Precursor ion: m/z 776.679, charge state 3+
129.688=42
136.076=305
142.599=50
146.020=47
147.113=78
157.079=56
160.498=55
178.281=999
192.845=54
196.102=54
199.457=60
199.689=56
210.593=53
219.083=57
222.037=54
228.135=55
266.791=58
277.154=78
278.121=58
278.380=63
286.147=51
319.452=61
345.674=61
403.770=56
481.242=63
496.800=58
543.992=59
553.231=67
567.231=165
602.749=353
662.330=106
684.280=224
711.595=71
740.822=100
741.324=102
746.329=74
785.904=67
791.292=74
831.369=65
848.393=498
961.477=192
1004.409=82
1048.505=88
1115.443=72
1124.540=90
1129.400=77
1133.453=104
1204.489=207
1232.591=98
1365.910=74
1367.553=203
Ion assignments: y1 = 147.113, y5 = 662.330, y7 = 848.393, y8 = 961.477, y8++ = 481.242, y9 = 1124.540, b9 = 1004.409, b10 = 1133.453, b10++ = 567.231, b11 = 1204.489, b11++ = 602.749, b12 = 1367.553, b12++ = 684.280, b13++ = 740.822, y7-NH3 = 831.369, b10-H2O = 1115.443, int(YL) = 277.154, imm. Y = 136.076, b13++ isotope = 741.324
Assignment: EGNMSREEAEAYLADMQQQK - 0.90
Mods: none
Formula: C94H150N28O37S2
Calculated mass: 2327.0158 Da
Matched intensity: 51%
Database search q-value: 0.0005
From protein: Sulfite reductase [NADPH] flavoprotein alpha-component (cysJ, O32214)
Position in protein: 579-598
Observed mass: 2327.015 Da

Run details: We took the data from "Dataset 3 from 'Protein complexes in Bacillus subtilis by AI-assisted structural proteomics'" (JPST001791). The sample comes from Bacillus subtilis subsp. subtilis str. 168. Sample details: strain: 168; material: cells, soluble proteome; treatment: in-cell crosslinking with DSSO; extract: crosslinked peptides enriched by cation exchange and size exclusion chromatography. The digest was prepared with trypsin. Instrument = Orbitrap Fusion Lumos.